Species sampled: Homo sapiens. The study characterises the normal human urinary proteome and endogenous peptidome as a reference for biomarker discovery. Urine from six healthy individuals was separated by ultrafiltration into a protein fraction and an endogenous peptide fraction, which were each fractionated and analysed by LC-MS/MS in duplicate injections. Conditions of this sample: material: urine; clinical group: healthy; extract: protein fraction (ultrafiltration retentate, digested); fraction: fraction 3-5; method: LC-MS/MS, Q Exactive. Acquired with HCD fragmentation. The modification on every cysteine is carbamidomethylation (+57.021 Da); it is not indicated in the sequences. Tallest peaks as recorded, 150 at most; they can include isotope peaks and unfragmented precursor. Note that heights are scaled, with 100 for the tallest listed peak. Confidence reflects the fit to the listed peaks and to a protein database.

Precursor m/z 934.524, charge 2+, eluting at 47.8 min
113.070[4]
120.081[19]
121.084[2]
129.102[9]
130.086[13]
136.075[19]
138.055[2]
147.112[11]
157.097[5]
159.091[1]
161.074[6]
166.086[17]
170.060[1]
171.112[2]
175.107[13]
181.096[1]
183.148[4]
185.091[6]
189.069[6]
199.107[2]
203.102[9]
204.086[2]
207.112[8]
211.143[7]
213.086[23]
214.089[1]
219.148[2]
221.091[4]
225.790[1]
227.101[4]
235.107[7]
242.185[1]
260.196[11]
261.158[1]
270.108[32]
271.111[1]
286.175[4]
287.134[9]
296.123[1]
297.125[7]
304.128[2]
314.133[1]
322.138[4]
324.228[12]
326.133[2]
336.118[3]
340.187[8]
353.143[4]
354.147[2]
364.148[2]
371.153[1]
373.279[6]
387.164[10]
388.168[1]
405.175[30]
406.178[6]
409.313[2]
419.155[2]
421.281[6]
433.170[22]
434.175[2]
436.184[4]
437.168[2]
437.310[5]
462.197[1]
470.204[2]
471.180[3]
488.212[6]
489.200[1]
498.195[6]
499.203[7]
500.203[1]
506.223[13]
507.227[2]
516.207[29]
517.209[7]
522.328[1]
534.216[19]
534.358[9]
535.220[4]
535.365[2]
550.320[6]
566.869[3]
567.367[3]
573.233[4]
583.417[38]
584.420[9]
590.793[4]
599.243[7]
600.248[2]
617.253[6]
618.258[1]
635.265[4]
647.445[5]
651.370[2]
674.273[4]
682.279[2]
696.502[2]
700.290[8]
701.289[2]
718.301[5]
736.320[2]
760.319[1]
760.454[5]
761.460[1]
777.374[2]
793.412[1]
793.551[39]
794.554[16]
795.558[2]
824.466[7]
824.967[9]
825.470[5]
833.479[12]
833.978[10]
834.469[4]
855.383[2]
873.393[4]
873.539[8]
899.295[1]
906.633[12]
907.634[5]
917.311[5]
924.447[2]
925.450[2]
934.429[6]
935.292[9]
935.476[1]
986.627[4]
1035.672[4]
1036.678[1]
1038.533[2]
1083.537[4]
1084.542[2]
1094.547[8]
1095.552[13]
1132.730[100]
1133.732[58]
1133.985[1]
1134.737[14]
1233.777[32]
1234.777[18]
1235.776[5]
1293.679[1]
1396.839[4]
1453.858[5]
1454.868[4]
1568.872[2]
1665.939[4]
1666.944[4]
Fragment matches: y1 = 147.112 | y2 = 260.196 | y3 = 373.279 | y5 = 583.417 | y6 = 696.502 | y7 = 793.551 | y8 = 906.633 | y9 = 1035.672 | y10 = 1132.730 | y10²⁺ = 566.869 | y11 = 1233.777 | y12 = 1396.839 | y13 = 1453.858 | y15 = 1665.939 | y15²⁺ = 833.479 | b2 = 203.102 | b6 = 635.265 | y1-H2O = 129.102 | y1-NH3 = 130.086 | y2-H2O = 242.185 | y15-H2O²⁺ = 824.466 | y15-NH3²⁺ = 824.967 | b2-H2O = 185.091 | b6-H2O = 617.253 | b7-H2O = 718.301 | a2 = 175.107 | TP-CO internal = 171.112 | TP-H2O internal = 181.096 | LP-CO internal = 183.148 | TP internal = 199.107 | LP internal = 211.143 | PD internal = 213.086 | GY internal = 221.091 | PE internal = 227.101 | PDG internal = 270.108 | TPD-H2O internal = 296.123 | GYT-H2O internal = 304.128 | TPD internal = 314.133 | GYT internal = 322.138 | LPL internal = 324.228 | DGY internal = 336.118 | PEL internal = 340.187 | TPDG internal = 371.153 | LPLP internal = 421.281 | PDGY internal = 433.170 | DGYT internal = 437.168 | LPLI internal = 437.310 | PDGYT internal = 534.216 | PELPL internal = 550.320 | PLPLII internal = 647.445 | imm Y = 136.075 | PD internal+i = 214.089 | PDG internal+i = 271.111 | PDGY internal+i = 434.175 | PDGYT internal+i = 535.220 | y10²⁺+i = 567.367 | y5+i = 584.420 | b6-H2O+i = 618.258 | y7+i = 794.554 | y7+2i = 795.558 | y15-NH3²⁺+i = 825.470 | y15²⁺+i = 833.978 | y8+i = 907.634 | y9+i = 1036.678 | y10+i = 1133.732 | y10+2i = 1134.737 | y11+i = 1234.777 | y11+2i = 1235.776 | y13+i = 1454.868 | y15+i = 1666.944
Putative peptide: TTPDGYTPELPLPLIIK
Chance of being right: 0.99
Modifications: none
Chemical formula: C88H142N18O26
Species: Homo sapiens
Residues whose order the peaks leave open: P3-D4, P13-L14